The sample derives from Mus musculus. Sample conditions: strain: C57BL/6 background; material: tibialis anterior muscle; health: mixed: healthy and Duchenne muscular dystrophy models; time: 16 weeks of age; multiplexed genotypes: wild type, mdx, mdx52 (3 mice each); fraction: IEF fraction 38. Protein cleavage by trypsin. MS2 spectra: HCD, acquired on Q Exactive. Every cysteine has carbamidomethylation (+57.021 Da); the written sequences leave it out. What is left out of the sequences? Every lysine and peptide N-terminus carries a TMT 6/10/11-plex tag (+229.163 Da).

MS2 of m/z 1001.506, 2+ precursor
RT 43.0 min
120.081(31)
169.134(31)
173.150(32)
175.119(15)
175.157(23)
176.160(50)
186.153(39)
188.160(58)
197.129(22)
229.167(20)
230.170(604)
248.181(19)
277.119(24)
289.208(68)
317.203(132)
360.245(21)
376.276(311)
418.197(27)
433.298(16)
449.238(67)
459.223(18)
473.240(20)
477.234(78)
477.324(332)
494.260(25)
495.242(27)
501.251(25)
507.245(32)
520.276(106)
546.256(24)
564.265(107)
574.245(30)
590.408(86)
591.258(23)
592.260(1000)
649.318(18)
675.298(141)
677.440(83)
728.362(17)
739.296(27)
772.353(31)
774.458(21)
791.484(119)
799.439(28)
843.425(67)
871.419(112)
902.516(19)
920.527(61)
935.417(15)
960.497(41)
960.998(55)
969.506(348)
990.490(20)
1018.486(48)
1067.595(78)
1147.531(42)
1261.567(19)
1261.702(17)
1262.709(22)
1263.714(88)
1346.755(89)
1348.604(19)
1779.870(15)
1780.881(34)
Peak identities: y1 +K 376.276, y2 +T 477.324, y3 +I 590.408, y4 +S 677.440, y5 +N 791.484, y6 +E 920.527, y7 +F 1067.595, y9 +PV 1263.714, b1 +S 317.203, b2 +C 477.234, b3 +D 592.260, b4 +M(ox) 739.296, b6 +PV 935.417, y5-NH3 774.458, y6-H2O 902.516, y10-CH4SO 1346.755, b2-H2O 459.223, b3-H2O 574.245, b4-CH4SO 675.298, b5-CH4SO 772.353, b6-CH4SO 871.419, b7-CH4SO 1018.486, b8-CH4SO 1147.531, b9-CH4SO 1261.567, b10-CH4SO 1348.604, a1 289.208, a2 449.238, a3 564.265, prec-CH4SO++ 969.506, int. PV-CO 169.134, int. PV 197.129, int. FE 277.119, int. PVFE 473.240, Imm-F 120.081, whole tag 230.170
Sequence: SCDM(ox)PVFENSITK - 99%
Molecular formula: C80[13C]8H142N18[15N]2O28S2; Share of listed intensity explained: 82%; Cleavages seen: 11 of 12; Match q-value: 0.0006; Measured neutral mass: 2000.997 Da